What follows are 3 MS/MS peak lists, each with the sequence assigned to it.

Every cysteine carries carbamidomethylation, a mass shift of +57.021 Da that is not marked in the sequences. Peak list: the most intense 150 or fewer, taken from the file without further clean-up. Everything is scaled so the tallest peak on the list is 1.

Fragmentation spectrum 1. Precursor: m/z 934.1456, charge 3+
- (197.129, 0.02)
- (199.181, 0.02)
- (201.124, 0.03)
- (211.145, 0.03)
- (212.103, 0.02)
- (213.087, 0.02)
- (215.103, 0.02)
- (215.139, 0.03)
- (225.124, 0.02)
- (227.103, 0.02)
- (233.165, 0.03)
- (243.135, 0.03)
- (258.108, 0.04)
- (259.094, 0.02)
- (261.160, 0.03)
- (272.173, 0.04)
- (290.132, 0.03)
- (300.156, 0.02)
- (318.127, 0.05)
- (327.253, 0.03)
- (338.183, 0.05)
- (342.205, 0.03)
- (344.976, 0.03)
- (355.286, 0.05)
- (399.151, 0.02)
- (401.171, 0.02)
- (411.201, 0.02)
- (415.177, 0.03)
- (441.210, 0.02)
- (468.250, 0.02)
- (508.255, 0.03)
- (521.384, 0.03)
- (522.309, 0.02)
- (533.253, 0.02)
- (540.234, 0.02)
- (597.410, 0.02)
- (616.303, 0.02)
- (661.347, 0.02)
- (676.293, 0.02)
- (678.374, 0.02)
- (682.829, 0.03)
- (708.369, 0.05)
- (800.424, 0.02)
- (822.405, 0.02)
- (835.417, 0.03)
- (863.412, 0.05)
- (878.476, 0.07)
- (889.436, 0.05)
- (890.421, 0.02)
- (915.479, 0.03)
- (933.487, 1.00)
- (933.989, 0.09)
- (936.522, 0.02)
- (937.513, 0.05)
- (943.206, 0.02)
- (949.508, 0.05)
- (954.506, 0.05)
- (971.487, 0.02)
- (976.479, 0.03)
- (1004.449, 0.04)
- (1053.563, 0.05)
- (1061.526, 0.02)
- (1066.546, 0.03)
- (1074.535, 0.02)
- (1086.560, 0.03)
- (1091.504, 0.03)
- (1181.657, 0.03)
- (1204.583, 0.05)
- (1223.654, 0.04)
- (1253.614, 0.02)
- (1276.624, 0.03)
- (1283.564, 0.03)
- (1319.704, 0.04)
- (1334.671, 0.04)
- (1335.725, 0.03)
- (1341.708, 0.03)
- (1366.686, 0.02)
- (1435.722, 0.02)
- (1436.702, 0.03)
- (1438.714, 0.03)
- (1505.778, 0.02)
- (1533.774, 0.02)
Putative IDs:
#1 HDVGVVTNLMTQSVEQLAENIALYR (0.90)
Modified residues: none
Explained intensity: 13%
Species: Streptomyces rimosus
What each peak is: 338.183 [y2] | 468.250 [b9^2+] | 508.255 [b5] | 522.309 [y4] | 682.829 [b13-H2O^2+] | 708.369 [b7] | 822.405 [b8] | 878.476 [y7] | 949.508 [y8] | 1066.546 [b10] | 1074.535 [b20-H2O^2+] | 1319.704 [y11] | 1505.778 [y13]

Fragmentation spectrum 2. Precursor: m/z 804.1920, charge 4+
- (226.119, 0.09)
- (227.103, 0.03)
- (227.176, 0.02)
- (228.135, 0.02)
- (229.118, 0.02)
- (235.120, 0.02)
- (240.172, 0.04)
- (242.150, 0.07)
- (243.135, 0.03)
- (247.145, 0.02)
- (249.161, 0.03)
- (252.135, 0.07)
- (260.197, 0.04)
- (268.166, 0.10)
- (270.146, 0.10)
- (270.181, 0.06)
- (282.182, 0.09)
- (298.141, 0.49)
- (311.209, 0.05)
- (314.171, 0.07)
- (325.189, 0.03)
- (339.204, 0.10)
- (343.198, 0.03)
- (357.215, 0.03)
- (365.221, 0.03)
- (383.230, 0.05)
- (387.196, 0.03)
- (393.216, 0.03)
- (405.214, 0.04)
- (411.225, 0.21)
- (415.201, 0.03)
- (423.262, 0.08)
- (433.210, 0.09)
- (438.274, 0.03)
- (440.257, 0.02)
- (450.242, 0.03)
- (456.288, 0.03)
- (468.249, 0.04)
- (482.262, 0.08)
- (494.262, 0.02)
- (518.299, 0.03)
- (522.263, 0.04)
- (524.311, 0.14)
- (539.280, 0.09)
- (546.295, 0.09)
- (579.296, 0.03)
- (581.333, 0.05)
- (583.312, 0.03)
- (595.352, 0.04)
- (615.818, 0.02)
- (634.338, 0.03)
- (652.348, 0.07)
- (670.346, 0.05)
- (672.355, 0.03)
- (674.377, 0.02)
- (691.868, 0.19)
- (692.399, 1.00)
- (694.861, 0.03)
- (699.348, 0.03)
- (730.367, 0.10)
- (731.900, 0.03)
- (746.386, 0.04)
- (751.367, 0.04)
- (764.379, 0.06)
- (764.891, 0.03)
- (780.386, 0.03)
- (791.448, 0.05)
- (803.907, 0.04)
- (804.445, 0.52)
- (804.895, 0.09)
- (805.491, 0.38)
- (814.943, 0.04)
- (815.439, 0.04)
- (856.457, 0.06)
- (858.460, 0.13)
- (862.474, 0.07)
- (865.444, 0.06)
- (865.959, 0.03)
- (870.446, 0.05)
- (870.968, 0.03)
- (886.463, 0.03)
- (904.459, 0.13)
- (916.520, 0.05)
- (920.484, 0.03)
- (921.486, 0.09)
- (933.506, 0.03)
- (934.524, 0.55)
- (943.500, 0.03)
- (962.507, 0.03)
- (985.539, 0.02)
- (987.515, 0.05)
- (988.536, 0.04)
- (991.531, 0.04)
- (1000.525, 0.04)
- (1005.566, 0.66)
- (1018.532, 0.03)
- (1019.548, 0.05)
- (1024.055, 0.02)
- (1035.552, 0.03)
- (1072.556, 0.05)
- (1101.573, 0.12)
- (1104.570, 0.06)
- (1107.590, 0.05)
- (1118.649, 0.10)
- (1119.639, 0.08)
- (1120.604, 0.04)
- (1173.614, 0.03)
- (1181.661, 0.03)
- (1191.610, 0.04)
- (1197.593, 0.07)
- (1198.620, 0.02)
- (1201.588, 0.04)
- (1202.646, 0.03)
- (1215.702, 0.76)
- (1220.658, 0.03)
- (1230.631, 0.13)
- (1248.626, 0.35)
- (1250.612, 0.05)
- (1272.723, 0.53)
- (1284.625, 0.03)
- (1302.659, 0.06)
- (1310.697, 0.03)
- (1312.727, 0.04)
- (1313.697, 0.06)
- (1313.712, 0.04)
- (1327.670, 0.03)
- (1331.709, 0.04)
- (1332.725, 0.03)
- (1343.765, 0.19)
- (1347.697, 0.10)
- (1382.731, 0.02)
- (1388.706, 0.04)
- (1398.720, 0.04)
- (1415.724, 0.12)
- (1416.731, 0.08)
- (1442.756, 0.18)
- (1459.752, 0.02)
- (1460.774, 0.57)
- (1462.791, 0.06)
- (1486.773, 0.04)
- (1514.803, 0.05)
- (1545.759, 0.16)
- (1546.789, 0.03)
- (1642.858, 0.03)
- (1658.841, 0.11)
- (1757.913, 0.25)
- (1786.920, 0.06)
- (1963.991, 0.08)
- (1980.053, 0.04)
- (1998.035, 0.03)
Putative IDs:
#1 IVGSVTPHPGATLTEPAELAGPLAELPATYIK (0.99)
Modified residues: none
Explained intensity: 54%
Species: Streptomyces rimosus
What each peak is: 226.119 [int PGA] | 227.103 [int EP] | 235.120 [int PH] | 242.150 [int LAG] | 243.135 [int EL] | 252.135 [int PAT-H2O] | 260.197 [y2] | 268.166 [int GPL] | 270.146 [int PAT] | 270.181 [b3] | 282.182 [int PLA] | 298.141 [int EPA] | 314.171 [int AEL] | 339.204 [b4-H2O] | 343.198 [int VGSV] | 357.215 [b4] | 383.230 [int LPAT] | 411.225 [int PAEL] | 423.262 [y3] | 433.210 [int PATY] | 438.274 [b5-H2O] | 456.288 [b5] | 482.262 [int PAELA] | 524.311 [y4] | 546.295 [int PATYI] | 595.352 [y5] | 692.399 [y6] | 791.448 [b8] | 814.943 [b17^2+] | 815.439 [b17^2+ isotope] | 870.446 [b18-H2O^2+] | 916.520 [y8-H2O] | 933.506 [y18-NH3^2+] | 934.524 [y8] | 962.507 [b20-H2O^2+] | 988.536 [y9-NH3] | 1005.566 [y9] | 1118.649 [y10] | 1215.702 [y11] | 1272.723 [y12] | 1313.712 [b14-H2O] | 1343.765 [y13] | 1442.756 [b15-H2O] | 1460.774 [b15] | 1757.913 [b18]

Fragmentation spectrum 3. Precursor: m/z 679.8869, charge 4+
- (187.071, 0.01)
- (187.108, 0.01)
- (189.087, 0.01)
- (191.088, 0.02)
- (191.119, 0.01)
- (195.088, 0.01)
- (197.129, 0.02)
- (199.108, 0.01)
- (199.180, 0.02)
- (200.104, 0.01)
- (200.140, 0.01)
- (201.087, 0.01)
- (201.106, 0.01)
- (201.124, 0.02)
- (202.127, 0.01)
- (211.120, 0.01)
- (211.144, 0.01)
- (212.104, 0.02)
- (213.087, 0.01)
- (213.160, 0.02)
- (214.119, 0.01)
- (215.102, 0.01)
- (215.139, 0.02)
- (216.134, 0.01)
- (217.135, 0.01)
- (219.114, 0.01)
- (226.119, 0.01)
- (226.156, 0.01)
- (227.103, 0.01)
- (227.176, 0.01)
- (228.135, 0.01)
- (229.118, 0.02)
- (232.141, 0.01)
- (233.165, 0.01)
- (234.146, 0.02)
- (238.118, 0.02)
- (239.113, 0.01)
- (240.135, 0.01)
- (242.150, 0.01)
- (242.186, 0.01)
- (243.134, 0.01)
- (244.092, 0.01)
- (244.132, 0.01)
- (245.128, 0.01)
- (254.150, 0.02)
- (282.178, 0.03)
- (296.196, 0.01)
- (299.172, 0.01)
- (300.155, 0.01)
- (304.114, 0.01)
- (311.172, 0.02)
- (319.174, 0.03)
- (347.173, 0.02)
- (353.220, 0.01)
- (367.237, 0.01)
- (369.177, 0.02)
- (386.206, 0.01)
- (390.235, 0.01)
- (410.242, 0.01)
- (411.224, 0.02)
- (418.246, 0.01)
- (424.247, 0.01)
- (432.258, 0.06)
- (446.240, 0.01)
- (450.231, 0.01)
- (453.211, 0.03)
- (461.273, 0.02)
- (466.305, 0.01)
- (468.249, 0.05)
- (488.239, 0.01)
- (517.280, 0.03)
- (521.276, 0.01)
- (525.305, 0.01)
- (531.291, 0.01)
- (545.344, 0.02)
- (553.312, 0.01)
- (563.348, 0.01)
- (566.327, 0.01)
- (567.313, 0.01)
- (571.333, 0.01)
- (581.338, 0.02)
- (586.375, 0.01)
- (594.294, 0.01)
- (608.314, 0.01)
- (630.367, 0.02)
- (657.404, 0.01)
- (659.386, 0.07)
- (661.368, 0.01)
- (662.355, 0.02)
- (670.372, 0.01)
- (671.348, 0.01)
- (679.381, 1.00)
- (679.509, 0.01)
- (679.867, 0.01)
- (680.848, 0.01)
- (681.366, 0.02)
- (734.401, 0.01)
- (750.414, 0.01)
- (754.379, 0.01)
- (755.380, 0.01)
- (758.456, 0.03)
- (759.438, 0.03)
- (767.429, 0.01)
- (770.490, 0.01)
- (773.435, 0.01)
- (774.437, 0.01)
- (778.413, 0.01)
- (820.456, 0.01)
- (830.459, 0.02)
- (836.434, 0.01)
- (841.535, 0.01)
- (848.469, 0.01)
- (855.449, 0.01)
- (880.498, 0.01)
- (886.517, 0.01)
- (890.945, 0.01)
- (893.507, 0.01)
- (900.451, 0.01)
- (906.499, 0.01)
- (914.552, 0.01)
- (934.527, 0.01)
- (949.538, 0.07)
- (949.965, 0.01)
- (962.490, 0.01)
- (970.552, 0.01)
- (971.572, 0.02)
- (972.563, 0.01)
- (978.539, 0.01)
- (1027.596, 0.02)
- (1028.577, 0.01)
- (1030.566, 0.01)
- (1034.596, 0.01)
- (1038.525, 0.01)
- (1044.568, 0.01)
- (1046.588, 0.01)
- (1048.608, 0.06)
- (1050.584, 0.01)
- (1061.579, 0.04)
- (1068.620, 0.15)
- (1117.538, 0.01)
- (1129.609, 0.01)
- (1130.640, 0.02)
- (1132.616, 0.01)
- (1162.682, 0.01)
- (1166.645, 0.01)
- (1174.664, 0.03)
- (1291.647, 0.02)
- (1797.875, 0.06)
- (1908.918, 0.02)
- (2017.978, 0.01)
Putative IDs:
#1 APLPALSLGEVLATSDLPGGVVNILSGR (0.99)
Modified residues: none
Explained intensity: 21%
Species: Streptomyces rimosus
What each peak is: 212.104 [int PGG] | 214.119 [int GGV] | 232.141 [y2] | 282.178 [b3] | 300.155 [int LGE] | 304.114 [int TSD] | 311.172 [int PGGV] | 319.174 [y3] | 410.242 [int PGGVV] | 432.258 [y4] | 545.344 [y5] | 563.348 [b6] | 659.386 [y6] | 734.401 [y15-NH3^2+] | 758.456 [y7] | 914.552 [y9] | 949.538 [b10] | 971.572 [y10] | 1048.608 [b11] | 1068.620 [y11]

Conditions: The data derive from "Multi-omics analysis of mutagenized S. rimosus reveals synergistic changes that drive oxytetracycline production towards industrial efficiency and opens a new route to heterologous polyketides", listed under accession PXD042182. The sample analysed here came from Streptomyces rimosus subsp. rimosus. The digestion used trypsin. Acquisition was done on Q Exactive HF. Where isotope peaks gave a fragment's charge, it was converted to its singly charged m/z.